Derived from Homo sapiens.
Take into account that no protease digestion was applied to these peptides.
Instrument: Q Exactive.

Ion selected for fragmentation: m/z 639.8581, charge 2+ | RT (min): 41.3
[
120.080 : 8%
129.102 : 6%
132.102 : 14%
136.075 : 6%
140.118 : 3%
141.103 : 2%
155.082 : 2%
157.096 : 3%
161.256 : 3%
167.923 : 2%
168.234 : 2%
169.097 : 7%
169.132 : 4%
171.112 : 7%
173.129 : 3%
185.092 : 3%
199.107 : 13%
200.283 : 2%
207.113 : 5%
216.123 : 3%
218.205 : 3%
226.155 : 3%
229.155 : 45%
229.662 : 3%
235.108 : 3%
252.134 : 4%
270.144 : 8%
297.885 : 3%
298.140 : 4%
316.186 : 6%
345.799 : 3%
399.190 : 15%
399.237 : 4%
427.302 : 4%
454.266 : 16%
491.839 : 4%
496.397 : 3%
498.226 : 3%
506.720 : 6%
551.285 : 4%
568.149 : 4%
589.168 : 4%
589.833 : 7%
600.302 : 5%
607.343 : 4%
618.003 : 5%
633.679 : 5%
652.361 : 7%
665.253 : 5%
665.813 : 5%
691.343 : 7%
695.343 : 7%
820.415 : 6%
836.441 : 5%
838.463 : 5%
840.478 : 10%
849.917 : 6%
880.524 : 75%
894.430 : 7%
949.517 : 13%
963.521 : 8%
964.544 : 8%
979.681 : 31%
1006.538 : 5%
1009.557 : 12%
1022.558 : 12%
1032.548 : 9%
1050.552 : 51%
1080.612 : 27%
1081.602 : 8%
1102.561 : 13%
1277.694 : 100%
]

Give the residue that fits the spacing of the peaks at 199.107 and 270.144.
Observed 71.037, residue mass 71.037, matched to alanine (A).

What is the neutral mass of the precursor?
Evaluating 2 × (m/z − 1.00728) gives 1277.702 Da.

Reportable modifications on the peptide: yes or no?
Nope.

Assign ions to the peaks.
  132.102 y1
  229.155 y2
  316.186 y3
  880.524 y8
  1009.557 y9
  1080.612 y10
  199.107 b2
  270.144 b3
  399.190 b4
  963.521 b9
  1050.552 b10
  252.134 b3-H2O
  1032.548 b10-H2O
  171.112 a2
  1022.558 a10
  141.103 internal PA-CO
  157.096 internal SP-CO
  169.097 internal PA
  185.092 internal SP
  298.140 internal PAE

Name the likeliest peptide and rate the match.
{"TPAEPRPLTSPL": "very high"}